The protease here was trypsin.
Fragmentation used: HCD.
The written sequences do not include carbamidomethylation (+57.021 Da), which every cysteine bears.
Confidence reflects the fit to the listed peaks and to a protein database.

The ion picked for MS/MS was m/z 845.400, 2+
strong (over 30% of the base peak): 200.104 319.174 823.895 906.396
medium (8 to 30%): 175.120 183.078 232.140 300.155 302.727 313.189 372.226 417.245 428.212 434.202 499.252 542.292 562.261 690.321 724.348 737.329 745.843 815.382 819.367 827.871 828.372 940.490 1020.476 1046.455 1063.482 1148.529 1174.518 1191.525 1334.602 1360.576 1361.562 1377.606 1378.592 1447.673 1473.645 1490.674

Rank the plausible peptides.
{"AQLGEQR[+0.9840]SEQQDSGR": "99%"}

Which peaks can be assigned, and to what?
175.120 is y1, 183.078 is b2-NH3, 200.104 is b2, 232.140 is y2, 300.155 is int. LGE, 313.189 is b3, 319.174 is y3, 434.202 is y4, 499.252 is b5, 562.261 is y5, 690.321 is y6, 737.329 is y13-NH3^2, 745.843 is y13^2, 819.367 is y7, 906.396 is y8, 1046.455 is y9-NH3, 1063.482 is y9, 1174.518 is y10-NH3, 1360.576 is y12-NH3, 1377.606 is y12

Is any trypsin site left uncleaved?
None were missed.

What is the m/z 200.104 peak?
The signal at m/z 200.104 corresponds to b2, namely the first 2 residues (AQ), charge 1+.

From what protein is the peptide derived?
BICD family-like cargo adapter 2 (BICDL2, A1A5D9), residues 130 to 144.

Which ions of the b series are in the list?
b2, b3 and b5.